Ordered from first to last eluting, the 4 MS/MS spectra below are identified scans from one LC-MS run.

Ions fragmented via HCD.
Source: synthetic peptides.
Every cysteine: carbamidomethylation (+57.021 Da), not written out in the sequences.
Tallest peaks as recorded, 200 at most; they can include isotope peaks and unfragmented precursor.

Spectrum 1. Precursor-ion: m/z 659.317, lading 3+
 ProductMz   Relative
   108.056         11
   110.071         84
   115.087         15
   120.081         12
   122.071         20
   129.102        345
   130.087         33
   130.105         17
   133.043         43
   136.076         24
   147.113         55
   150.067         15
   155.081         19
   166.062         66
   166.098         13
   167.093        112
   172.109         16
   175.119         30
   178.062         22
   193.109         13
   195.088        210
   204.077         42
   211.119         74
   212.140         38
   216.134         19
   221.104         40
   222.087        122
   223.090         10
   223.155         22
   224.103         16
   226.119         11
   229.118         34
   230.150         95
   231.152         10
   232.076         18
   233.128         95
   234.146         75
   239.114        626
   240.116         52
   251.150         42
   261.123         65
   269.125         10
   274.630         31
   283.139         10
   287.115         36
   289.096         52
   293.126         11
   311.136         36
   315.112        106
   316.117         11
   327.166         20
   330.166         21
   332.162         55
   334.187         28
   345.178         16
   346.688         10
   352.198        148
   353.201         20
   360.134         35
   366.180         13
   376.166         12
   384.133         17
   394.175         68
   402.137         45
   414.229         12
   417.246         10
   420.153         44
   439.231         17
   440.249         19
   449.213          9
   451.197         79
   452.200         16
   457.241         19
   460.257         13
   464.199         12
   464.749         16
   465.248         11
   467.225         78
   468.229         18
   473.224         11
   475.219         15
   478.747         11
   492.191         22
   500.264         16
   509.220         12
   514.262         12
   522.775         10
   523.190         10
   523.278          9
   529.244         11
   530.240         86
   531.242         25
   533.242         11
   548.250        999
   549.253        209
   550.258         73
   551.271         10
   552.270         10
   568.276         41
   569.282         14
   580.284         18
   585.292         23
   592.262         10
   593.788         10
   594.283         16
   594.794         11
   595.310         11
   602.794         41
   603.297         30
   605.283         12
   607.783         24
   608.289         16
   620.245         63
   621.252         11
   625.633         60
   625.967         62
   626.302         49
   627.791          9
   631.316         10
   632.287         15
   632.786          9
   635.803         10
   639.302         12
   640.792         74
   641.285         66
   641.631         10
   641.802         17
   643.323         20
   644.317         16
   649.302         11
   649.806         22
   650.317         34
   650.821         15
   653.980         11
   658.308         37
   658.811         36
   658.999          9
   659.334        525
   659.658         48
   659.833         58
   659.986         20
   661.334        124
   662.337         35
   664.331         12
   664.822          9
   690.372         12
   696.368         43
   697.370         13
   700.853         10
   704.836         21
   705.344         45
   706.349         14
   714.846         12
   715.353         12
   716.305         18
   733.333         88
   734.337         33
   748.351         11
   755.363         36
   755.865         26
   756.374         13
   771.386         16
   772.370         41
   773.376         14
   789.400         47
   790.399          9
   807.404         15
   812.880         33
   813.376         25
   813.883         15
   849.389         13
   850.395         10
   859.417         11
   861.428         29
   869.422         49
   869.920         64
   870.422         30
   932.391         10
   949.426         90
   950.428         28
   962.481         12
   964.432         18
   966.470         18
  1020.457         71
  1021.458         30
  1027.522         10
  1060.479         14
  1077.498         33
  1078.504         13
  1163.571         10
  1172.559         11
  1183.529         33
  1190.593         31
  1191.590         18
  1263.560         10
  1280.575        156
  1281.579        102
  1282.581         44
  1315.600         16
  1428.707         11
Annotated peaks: 147.11 is y1 | 234.15 is y2 | 394.18 is y3 | 451.20 is y4 | 548.25 is y5 | 274.63 is y5^2+ | 661.33 is y6 | 789.40 is y7 | 949.43 is y8 | 475.22 is y8^2+ | 1020.46 is y9 | 1183.53 is y10 | 592.26 is y10^2+ | 1280.58 is y11 | 640.79 is y11^2+ | 704.84 is y12^2+ | 755.36 is y13^2+ | 812.88 is y14^2+ | 869.42 is y15^2+ | 625.63 is y16^3+ | 239.11 is b2 | 352.20 is b3 | 467.23 is b4 | 568.28 is b5 | 696.37 is b6 | 478.75 is b8^2+ | 1027.52 is b9 | 514.26 is b9^2+ | 594.28 is b10^2+ | 1315.60 is b11 | 1428.71 is b12 | 714.85 is b12^2+ | 129.10 is y1-18 | 130.09 is y1-17 | 216.13 is y2-18 | 376.17 is y3-18 | 530.24 is y5-18 | 643.32 is y6-18 | 644.32 is y6-17 | 771.39 is y7-18 | 772.37 is y7-17 | 932.39 is y8-17 | 1263.56 is y11-17 | 632.29 is y11-17^2+ | 221.10 is b2-18 | 334.19 is b3-18 | 449.21 is b4-18 | 649.30 is b11-18^2+ | 649.81 is b11-17^2+ | 211.12 is a2 | 439.23 is a4 | 155.08 is int PG | 212.14 is int TK-18 | 223.16 is int HL-28 | 229.12 is int LD | 230.15 is int TK | 232.08 is int AC | 233.13 is int PY-28 | 251.15 is int HL | 261.12 is int PY | 289.10 is int CQ | 315.11 is int PGC | 327.17 is int DTK-18 | 330.17 is int LDT | 332.16 is int PYA | 345.18 is int DTK | 360.13 is int ACQ | 366.18 is int HLD | 460.26 is int KPYA | 492.19 is int PYAC | 733.33 is int PYACQI | 110.07 is immonium H | 133.04 is immonium C(cam) | 136.08 is immonium Y | 130.11 is y1-18 isotope | 231.15 is int TK isotope | 240.12 is b2 isotope | 316.12 is int PGC isotope | 353.20 is b3 isotope | 452.20 is y4 isotope | 468.23 is b4 isotope | 531.24 is y5-18 isotope | 549.25 is y5 isotope | 550.26 is y5 2nd isotope | 569.28 is b5 isotope | 625.97 is y16^3+ isotope | 626.30 is y16^3+ 2nd isotope | 632.79 is y11-17^2+ isotope | 662.34 is y6 isotope | 697.37 is b6 isotope | 715.35 is b12^2+ isotope | 734.34 is int PYACQI isotope | 755.87 is y13^2+ isotope | 773.38 is y7-17 isotope | 790.40 is y7 isotope | 813.38 is y14^2+ isotope | 813.88 is y14^2+ 2nd isotope | 869.92 is y15^2+ isotope | 870.42 is y15^2+ 2nd isotope | 950.43 is y8 isotope | 1021.46 is y9 isotope | 1281.58 is y11 isotope | 1282.58 is y11 2nd isotope
Best candidate: THLDTKPYACQIPGCSK
Confidence: very high, 99%
Other candidates: -
Observed mass: 1974.929 Da

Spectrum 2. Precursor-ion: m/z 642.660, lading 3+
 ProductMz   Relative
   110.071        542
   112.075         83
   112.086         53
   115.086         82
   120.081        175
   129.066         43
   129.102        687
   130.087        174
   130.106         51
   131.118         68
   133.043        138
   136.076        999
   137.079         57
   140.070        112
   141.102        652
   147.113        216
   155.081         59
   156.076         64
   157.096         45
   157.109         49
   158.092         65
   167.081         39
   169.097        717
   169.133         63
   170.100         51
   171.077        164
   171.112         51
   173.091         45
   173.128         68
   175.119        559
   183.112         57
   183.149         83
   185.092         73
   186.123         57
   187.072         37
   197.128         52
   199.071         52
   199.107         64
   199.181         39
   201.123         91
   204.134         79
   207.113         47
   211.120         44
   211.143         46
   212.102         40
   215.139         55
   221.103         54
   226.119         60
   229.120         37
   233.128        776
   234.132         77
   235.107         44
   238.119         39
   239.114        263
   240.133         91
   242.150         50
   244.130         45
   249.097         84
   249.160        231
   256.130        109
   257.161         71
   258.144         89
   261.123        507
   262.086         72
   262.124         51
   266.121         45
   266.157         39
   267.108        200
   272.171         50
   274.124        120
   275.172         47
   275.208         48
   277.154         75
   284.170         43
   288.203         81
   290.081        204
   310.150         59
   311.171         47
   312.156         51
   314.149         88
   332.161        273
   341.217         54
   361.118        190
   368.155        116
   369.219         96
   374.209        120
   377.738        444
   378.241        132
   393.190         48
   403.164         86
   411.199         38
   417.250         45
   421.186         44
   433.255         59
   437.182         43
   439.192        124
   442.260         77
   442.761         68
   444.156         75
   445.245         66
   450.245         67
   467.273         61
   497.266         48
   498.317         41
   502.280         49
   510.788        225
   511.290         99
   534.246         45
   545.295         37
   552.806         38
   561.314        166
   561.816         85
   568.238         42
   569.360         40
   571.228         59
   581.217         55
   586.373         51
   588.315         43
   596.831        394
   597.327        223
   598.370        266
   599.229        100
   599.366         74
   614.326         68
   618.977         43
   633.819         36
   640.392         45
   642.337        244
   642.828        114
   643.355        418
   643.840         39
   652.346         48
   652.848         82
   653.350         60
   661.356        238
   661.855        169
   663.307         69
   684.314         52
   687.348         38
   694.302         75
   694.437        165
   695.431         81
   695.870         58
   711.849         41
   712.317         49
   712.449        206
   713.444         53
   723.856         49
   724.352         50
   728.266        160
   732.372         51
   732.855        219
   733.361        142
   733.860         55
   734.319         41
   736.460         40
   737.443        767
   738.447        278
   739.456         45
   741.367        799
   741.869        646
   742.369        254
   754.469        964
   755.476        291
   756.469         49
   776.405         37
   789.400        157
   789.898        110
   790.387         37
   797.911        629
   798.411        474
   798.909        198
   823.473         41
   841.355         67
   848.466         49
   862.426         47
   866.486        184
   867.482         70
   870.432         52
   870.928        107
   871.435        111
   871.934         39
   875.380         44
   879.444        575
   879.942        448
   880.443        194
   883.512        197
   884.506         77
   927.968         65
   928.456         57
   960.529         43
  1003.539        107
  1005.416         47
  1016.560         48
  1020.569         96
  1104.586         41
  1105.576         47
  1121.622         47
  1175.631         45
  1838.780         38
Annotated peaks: 175.12 is y1 | 288.20 is y2 | 586.37 is y5 | 754.47 is y7 | 377.74 is y7^2+ | 883.51 is y8 | 442.26 is y8^2+ | 1020.57 is y9 | 510.79 is y9^2+ | 1121.62 is y10 | 561.31 is y10^2+ | 596.83 is y11^2+ | 661.36 is y12^2+ | 741.37 is y13^2+ | 797.91 is y14^2+ | 879.44 is y15^2+ | 927.97 is y16^2+ | 618.98 is y16^3+ | 169.10 is b2 | 332.16 is b3 | 445.25 is b4 | 734.32 is b6 | 157.11 is y1-18 | 158.09 is y1-17 | 498.32 is y4-17 | 640.39 is y6-17 | 737.44 is y7-17 | 866.49 is y8-17 | 433.26 is y8-18^2+ | 1003.54 is y9-17 | 502.28 is y9-17^2+ | 1104.59 is y10-17 | 1175.63 is y11-17 | 588.32 is y11-17^2+ | 652.35 is y12-18^2+ | 732.86 is y13-17^2+ | 789.40 is y14-17^2+ | 870.43 is y15-18^2+ | 870.93 is y15-17^2+ | 314.15 is b3-18 | 141.10 is a2 | 417.25 is a4 | 155.08 is int AT-18 | 173.09 is int AT | 211.12 is int TH-28 | 221.10 is int TH-18 | 233.13 is int PY-28 | 239.11 is int TH | 240.13 is int PAA | 249.10 is int HE-18 | 249.16 is int YL-28 | 261.12 is int PY | 262.09 is int CE-28 | 267.11 is int HE | 274.12 is int LC | 277.15 is int YL | 290.08 is int CE | 310.15 is int ATH | 311.17 is int PAAA | 361.12 is int CEA | 368.16 is int THE | 374.21 is int PYL | 403.16 is int LCE | 437.18 is int YLC | 439.19 is int EATH | 467.27 is int PAAAR | 110.07 is immonium H | 112.09 is immonium R-17 | 133.04 is immonium C(cam) | 136.08 is immonium Y | 137.08 is immonium Y isotope | 170.10 is b2 isotope | 234.13 is int PY-28 isotope | 262.12 is int PY isotope | 378.24 is y7^2+ isotope | 442.76 is y8^2+ isotope | 511.29 is y9^2+ isotope | 561.82 is y10^2+ isotope | 661.86 is y12^2+ isotope | 733.36 is y13-17^2+ isotope | 733.86 is y13-17^2+ 2nd isotope | 738.45 is y7-17 isotope | 739.46 is y7-17 2nd isotope | 741.87 is y13^2+ isotope | 742.37 is y13^2+ 2nd isotope | 755.48 is y7 isotope | 789.90 is y14-17^2+ isotope | 798.41 is y14^2+ isotope | 798.91 is y14^2+ 2nd isotope | 867.48 is y8-17 isotope | 871.44 is y15-17^2+ isotope | 871.93 is y15-17^2+ 2nd isotope | 879.94 is y15^2+ isotope | 880.44 is y15^2+ 2nd isotope
Best candidate: APYLCEATHEPAAARIR
Confidence: very high, 99%
Other candidates: -
Observed mass: 1924.958 Da

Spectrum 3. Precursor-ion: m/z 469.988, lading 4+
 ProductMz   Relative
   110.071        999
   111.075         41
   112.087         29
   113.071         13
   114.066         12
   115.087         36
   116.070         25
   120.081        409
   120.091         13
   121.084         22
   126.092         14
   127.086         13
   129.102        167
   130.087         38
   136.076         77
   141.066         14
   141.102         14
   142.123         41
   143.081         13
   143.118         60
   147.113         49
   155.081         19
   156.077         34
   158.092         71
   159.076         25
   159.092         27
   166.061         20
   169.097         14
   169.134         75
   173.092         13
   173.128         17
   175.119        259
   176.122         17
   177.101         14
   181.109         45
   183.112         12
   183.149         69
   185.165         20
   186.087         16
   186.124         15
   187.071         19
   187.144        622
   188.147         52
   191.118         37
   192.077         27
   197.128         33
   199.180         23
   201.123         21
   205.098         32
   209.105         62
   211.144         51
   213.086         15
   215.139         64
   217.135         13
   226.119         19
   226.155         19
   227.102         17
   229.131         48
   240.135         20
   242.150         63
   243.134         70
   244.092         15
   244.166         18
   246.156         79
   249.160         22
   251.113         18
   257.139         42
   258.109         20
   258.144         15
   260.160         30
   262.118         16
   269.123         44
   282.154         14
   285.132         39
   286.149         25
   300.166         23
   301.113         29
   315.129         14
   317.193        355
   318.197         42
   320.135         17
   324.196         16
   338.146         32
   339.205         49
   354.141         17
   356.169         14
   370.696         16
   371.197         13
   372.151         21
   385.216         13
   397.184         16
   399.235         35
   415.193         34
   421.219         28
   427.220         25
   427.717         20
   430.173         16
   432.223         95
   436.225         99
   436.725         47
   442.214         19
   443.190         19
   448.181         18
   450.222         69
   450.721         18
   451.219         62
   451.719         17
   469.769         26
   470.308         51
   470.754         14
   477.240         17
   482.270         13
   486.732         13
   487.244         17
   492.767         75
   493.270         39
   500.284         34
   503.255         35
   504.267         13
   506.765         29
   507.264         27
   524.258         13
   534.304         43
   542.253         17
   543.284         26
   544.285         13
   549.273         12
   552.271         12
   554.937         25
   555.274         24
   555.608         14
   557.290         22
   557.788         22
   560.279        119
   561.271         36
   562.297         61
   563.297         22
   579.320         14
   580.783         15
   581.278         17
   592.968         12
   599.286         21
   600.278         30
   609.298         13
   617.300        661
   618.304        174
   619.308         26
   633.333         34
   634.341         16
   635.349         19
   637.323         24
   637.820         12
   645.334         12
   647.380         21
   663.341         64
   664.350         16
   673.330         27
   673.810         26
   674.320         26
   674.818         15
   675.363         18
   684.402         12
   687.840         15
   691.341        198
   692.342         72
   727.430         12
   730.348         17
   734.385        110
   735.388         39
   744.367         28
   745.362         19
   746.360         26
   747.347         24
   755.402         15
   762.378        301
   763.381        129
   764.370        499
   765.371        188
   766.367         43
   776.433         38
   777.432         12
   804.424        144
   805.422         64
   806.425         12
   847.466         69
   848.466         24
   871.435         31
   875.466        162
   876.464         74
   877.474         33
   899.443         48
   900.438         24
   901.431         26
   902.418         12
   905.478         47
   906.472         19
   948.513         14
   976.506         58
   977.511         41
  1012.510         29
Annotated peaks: 175.12 is y1 | 246.16 is y2 | 317.19 is y3 | 432.22 is y4 | 503.26 is y5 | 560.28 is y6 | 617.30 is y7 | 764.37 is y8 | 901.43 is y9 | 451.22 is y9^2+ | 486.73 is y10^2+ | 554.94 is y15^3+ | 215.14 is b2 | 500.28 is b4 | 663.34 is b5 | 776.43 is b6 | 905.48 is b7 | 976.51 is b8 | 557.29 is b9^2+ | 687.84 is b12^2+ | 158.09 is y1-17 | 229.13 is y2-17 | 300.17 is y3-17 | 415.19 is y4-17 | 599.29 is y7-18 | 600.28 is y7-17 | 746.36 is y8-18 | 747.35 is y8-17 | 442.21 is y9-18^2+ | 542.25 is y11-18^2+ | 197.13 is b2-18 | 482.27 is b4-18 | 645.33 is b5-18 | 187.14 is a2 | 635.35 is a5 | 877.47 is a7 | 948.51 is a8 | 115.09 is int AA-28 | 143.08 is int AA | 159.08 is int AD-28 | 177.10 is int FG-28 | 181.11 is int AH-28 | 186.09 is int GGA | 187.07 is int AD | 205.10 is int FG | 209.11 is int AH | 243.13 is int LE | 244.09 is int GAD | 258.11 is int ADA | 262.12 is int FGG | 286.15 is int ER | 301.11 is int GGAD | 315.13 is int GADA | 320.14 is int EAH-18 | 338.15 is int EAH | 399.24 is int LER | 562.30 is int LERY | 110.07 is immonium H | 112.09 is immonium R-17 | 120.08 is immonium F | 136.08 is immonium Y | 111.08 is immonium H isotope | 121.08 is immonium F isotope | 176.12 is y1 isotope | 188.15 is a2 isotope | 318.20 is y3 isotope | 451.72 is y9^2+ isotope | 555.27 is y15^3+ isotope | 555.61 is y15^3+ 2nd isotope | 557.79 is b9^2+ isotope | 563.30 is int LERY isotope | 618.30 is y7 isotope | 619.31 is y7 2nd isotope | 664.35 is b5 isotope | 765.37 is y8 isotope | 777.43 is b6 isotope | 977.51 is b8 isotope
Best candidate: TLERYLEAHFGGADAAR
Confidence: very high, 99%
Other candidates: -
Observed mass: 1875.923 Da

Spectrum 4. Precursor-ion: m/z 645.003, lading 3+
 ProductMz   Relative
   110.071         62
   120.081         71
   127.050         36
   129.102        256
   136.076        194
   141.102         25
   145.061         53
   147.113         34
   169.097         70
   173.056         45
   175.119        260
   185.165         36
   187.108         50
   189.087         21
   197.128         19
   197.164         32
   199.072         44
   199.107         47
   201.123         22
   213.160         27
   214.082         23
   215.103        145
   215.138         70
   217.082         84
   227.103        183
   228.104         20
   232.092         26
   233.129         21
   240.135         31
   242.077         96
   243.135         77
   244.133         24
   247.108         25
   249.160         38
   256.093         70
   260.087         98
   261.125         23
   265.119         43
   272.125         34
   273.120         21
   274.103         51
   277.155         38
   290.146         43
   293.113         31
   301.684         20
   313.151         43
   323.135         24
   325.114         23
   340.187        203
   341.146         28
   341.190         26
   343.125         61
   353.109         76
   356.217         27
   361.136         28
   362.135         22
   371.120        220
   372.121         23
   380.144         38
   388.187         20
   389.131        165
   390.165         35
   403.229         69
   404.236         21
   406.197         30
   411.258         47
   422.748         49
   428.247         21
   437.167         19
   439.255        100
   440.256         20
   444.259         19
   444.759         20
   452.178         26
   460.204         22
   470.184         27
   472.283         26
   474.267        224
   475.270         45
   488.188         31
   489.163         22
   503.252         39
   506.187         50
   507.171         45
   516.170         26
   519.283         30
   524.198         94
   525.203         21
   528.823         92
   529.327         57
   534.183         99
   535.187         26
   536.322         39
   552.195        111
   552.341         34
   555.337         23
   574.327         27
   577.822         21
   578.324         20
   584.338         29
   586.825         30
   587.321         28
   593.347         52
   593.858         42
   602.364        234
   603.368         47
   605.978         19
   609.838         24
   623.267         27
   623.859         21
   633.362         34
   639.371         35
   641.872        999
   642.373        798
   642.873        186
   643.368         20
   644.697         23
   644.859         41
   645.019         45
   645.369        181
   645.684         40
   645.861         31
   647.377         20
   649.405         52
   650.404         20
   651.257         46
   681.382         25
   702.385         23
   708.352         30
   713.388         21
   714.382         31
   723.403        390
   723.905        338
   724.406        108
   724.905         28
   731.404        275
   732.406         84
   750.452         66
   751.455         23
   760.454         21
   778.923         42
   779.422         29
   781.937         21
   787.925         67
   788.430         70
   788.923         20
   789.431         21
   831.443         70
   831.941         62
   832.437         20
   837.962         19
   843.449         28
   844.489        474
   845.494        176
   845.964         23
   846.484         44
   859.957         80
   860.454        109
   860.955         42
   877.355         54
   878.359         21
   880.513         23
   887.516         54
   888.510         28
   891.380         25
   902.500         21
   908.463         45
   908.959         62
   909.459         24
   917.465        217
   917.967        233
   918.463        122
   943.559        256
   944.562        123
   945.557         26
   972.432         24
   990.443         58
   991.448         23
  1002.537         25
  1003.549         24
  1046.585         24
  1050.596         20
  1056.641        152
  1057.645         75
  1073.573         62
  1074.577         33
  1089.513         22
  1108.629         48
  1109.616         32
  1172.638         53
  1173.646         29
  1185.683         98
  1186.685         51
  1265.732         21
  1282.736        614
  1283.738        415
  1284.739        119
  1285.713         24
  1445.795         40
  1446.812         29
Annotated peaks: 175.12 is y1 | 290.15 is y2 | 403.23 is y3 | 474.27 is y4 | 602.36 is y5 | 301.68 is y5^2+ | 731.40 is y6 | 844.49 is y7 | 422.75 is y7^2+ | 943.56 is y8 | 472.28 is y8^2+ | 1056.64 is y9 | 528.82 is y9^2+ | 1185.68 is y10 | 593.35 is y10^2+ | 1282.74 is y11 | 641.87 is y11^2+ | 1445.80 is y12 | 723.40 is y12^2+ | 787.93 is y13^2+ | 831.44 is y14^2+ | 859.96 is y15^2+ | 917.47 is y16^2+ | 215.10 is b2 | 272.13 is b3 | 651.26 is b6 | 877.36 is b8 | 990.44 is b9 | 1089.51 is b10 | 273.12 is y2-17 | 713.39 is y6-18 | 714.38 is y6-17 | 584.34 is y10-18^2+ | 633.36 is y11-17^2+ | 778.92 is y13-18^2+ | 908.46 is y16-18^2+ | 908.96 is y16-17^2+ | 341.15 is b4-18 | 470.18 is b5-18 | 972.43 is b9-18 | 187.11 is a2 | 623.27 is a6 | 127.05 is int GS-18 | 145.06 is int GS | 173.06 is int DG | 185.17 is int LV-28 | 189.09 is int SE-28 | 199.07 is int SE-18 | 199.11 is int PE-28 | 213.16 is int LV | 215.14 is int EL-28 | 217.08 is int SE | 227.10 is int PE | 233.13 is int YP-28 | 242.08 is int DGS-18 | 243.14 is int EL | 256.09 is int GSE-18 | 260.09 is int DGS | 261.13 is int YP | 265.12 is int EY-28 | 274.10 is int GSE | 293.11 is int EY | 340.19 is int PEL | 362.14 is int SEY-18 | 380.14 is int SEY | 389.13 is int DGSE | 390.17 is int EYP | 437.17 is int GSEY | 439.26 is int PELV | 503.25 is int YPEL | 552.34 is int PELVL | 681.38 is int PELVLE | 136.08 is immonium Y | 228.10 is int PE isotope | 341.19 is int PEL isotope | 404.24 is y3 isotope | 440.26 is int PELV isotope | 475.27 is y4 isotope | 529.33 is y9^2+ isotope | 603.37 is y5 isotope | 642.37 is y11^2+ isotope | 642.87 is y11^2+ 2nd isotope | 723.91 is y12^2+ isotope | 724.41 is y12^2+ 2nd isotope | 724.91 is y12^2+ 3rd isotope | 732.41 is y6 isotope | 779.42 is y13-18^2+ isotope | 788.43 is y13^2+ isotope | 831.94 is y14^2+ isotope | 832.44 is y14^2+ 2nd isotope | 845.49 is y7 isotope | 860.45 is y15^2+ isotope | 860.96 is y15^2+ 2nd isotope | 878.36 is b8 isotope | 909.46 is y16-17^2+ isotope | 917.97 is y16^2+ isotope | 918.46 is y16^2+ 2nd isotope | 944.56 is y8 isotope | 945.56 is y8 2nd isotope | 991.45 is b9 isotope | 1057.65 is y9 isotope | 1186.69 is y10 isotope | 1283.74 is y11 isotope | 1284.74 is y11 2nd isotope
Best candidate: VDGSEYPELVLEKALDR
Confidence: very high, 99%
Other candidates: -
Observed mass: 1931.987 Da